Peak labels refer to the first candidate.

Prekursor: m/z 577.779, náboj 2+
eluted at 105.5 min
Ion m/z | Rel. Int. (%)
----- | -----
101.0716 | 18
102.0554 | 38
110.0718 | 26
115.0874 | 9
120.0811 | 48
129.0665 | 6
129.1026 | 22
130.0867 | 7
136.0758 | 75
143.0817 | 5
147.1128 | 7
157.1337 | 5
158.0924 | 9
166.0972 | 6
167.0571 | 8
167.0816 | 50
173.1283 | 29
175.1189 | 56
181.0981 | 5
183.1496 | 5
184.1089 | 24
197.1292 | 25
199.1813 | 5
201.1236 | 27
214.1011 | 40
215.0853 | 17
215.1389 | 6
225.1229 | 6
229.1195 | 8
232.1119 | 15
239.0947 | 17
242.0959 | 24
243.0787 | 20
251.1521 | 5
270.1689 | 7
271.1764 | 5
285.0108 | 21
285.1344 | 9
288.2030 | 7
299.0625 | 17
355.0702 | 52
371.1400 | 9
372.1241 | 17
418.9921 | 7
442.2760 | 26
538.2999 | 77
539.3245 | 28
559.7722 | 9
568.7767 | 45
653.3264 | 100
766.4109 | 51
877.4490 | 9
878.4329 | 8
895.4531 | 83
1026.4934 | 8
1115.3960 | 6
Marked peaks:
a1: 101.0716
imm. E: 102.0554
imm. Y: 136.0758
y1-NH3: 158.0924
y1: 175.1189
ID-CO internal: 201.1236
ID internal: 229.1195
a2: 232.1119
b2-H2O: 242.0959
b2-NH3: 243.0787
y2-NH3: 271.1764
y2: 288.2030
b3-H2O: 371.1400
b3-NH3: 372.1241
y4: 538.2999
p-H2O^2+: 568.7767
y5: 653.3264
y6: 766.4109
y7-H2O: 877.4490
y7-NH3: 878.4329
y7: 895.4531
y8: 1026.4934
Proposed peptide: QMEIDSYLR
Reliability: 99%
Competing matches: none found
Modifications: none | Elemental formula: C49H79N13O17S | Explained intensity: 56% | Backbone bonds with an ion: 7 of 8 | Precursor neutral mass: 1153.543 Da | Residues whose order the peaks leave open: S6-Y7

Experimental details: Cleaved with trypsin. Acquisition was done on Q Exactive.